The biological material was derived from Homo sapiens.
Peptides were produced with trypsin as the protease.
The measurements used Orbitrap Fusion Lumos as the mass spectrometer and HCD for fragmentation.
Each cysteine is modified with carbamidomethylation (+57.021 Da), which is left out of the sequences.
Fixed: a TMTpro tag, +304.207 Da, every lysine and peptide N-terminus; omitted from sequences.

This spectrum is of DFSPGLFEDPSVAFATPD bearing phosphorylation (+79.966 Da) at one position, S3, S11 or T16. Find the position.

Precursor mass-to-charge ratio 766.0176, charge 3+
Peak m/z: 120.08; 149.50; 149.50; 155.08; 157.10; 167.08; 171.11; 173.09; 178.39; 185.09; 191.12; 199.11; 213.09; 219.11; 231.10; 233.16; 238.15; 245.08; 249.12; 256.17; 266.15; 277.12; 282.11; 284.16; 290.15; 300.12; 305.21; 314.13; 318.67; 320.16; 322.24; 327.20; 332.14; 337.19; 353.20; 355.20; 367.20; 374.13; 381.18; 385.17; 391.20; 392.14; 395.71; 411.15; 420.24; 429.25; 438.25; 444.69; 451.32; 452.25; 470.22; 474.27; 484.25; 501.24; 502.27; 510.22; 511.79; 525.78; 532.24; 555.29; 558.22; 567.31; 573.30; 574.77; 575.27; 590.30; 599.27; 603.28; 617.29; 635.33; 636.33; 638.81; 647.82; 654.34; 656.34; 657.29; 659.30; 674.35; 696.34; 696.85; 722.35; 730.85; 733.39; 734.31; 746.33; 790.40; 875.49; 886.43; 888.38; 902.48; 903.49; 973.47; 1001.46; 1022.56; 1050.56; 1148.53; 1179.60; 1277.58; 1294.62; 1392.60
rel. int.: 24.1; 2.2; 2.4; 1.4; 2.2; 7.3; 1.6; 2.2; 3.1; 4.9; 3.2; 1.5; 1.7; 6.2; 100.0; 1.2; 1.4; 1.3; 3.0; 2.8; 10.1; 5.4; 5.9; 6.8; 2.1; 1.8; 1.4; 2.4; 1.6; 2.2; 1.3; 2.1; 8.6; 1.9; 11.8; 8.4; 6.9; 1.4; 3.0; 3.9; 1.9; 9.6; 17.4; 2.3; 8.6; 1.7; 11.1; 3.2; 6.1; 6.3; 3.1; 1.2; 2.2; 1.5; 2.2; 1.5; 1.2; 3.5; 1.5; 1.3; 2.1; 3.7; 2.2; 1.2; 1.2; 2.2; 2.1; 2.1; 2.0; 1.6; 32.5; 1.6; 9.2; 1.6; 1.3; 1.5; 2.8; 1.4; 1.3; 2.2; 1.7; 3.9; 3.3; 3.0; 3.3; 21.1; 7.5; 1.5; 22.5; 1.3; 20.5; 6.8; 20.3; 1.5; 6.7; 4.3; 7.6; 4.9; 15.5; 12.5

The ions b5+ at 888.38, b7+ at 1148.53 and b9+ at 1392.60 fit S3 and not S11. What is seen for y3+ at 332.14, b5+ at 888.38 and b9+ at 1392.60 fits S3 and does not fit T16. The modification is assigned to S3: DFS[+79.9663]PGLFEDPSVAFATPD.

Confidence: 0.99
Fragment annotation:
y2+	231.10
y3+	332.14
b1+	420.24
b2+	567.31
b3+	734.31
b5+	888.38
b6+	1001.46
b7+	1148.53
b8+	1277.58
b9+	1392.60
y2-H2O+	213.09
y3-H2O+	314.13
y4-H2O+	385.17
y5-H2O+	532.24
y6-H2O+	603.28
y9-H2O+	886.43
b3-H3PO4+	636.33
b4-H3PO4+	733.39
b5-H3PO4+	790.40
b6-H3PO4+	903.49
b7-H3PO4+	1050.56
b8-H3PO4+	1179.60
b9-H3PO4+	1294.62
a6+	973.47
PG internal	155.08
PS-CO internal	157.10
PS-H2O internal	167.08
GL internal	171.11
AT internal	173.09
PS internal	185.09
AF-CO internal	191.12
TP internal	199.11
AF internal	219.11
ED internal	245.08
FE-CO internal	249.12
PSV-H2O internal	266.15
FE internal	277.12
DPS-H2O internal	282.11
PSV internal	284.16
AFA internal	290.15
DPS internal	300.12
FAT internal	320.16
PSVA internal	355.20
FED-H2O internal	374.13
AFAT internal	391.20
FED internal	392.14
PSVAF internal	502.27
PSVAFA internal	573.30
PGLFED internal	659.30
immonium F	120.08
cleaved tag	305.21